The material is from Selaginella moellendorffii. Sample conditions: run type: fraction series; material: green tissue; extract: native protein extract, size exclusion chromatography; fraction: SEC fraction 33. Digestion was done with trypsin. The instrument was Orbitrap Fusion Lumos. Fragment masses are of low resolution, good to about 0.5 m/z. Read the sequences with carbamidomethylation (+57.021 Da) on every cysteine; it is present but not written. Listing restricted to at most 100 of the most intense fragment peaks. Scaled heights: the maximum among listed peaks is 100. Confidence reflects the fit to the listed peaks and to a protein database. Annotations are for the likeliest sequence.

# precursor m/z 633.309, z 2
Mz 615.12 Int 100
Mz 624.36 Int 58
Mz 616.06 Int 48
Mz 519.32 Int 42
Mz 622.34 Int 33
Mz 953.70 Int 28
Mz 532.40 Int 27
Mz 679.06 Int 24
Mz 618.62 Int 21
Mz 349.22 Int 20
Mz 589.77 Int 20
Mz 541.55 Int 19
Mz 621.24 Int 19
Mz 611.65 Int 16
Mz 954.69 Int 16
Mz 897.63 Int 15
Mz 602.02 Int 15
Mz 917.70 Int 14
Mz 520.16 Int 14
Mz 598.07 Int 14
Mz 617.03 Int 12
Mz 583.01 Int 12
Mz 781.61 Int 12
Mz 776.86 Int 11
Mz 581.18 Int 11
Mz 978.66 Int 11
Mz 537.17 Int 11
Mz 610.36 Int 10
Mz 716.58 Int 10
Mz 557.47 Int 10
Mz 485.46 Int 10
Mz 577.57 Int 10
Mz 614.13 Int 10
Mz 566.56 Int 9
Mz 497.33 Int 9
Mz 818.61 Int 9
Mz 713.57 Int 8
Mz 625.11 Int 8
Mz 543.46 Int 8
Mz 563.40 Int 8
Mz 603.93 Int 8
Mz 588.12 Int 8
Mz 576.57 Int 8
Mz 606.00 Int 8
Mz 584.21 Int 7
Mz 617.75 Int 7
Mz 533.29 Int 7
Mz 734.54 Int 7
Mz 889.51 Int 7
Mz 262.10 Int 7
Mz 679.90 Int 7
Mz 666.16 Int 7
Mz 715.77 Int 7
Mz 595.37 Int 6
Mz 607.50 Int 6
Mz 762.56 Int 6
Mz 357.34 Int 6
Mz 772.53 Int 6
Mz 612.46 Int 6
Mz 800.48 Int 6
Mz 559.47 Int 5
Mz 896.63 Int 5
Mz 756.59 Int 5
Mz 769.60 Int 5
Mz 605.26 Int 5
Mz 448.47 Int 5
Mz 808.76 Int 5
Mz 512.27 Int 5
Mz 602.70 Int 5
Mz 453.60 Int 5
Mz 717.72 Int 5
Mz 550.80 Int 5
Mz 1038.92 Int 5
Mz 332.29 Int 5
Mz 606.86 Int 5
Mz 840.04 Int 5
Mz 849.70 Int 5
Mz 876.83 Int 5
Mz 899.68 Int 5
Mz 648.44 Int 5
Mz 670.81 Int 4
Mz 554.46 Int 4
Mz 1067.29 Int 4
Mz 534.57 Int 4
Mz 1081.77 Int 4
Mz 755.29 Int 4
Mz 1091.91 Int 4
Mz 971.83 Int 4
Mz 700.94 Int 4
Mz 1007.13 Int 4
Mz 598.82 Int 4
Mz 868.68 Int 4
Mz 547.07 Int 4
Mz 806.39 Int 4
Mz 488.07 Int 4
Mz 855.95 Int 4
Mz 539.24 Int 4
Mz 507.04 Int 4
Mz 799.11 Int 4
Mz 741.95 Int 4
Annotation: 349.22 = y3+ +SSR, 448.47 = y4+ +V, 519.32 = y5+ +A, 618.62 = y6+ +V, 781.61 = y7+ +Y, 896.63 = y8+ +D, 953.70 = y9+ +G, 1081.77 = y10+ +Q, 541.55 = y10++, 485.46 = b5+, 648.44 = b6+ +Y, 818.61 = b8+ +VA, 917.70 = b9+ +V, 332.29 = y3-NH3+, 800.48 = b8-H2O+, 899.68 = b9-H2O+, 624.36 = precursor-H2O++, 520.16 = y5+ isotope, 954.69 = y9+ isotope
Matches:
#1 SPQGDYVAVSSR	99%
Modified residues: none
Chemical formula: C53H84N16O20
Theoretical neutral mass: 1264.6048 Da
Observed mass: 1264.603 Da
Order not shown by the fragments: S1-P2, S10-R12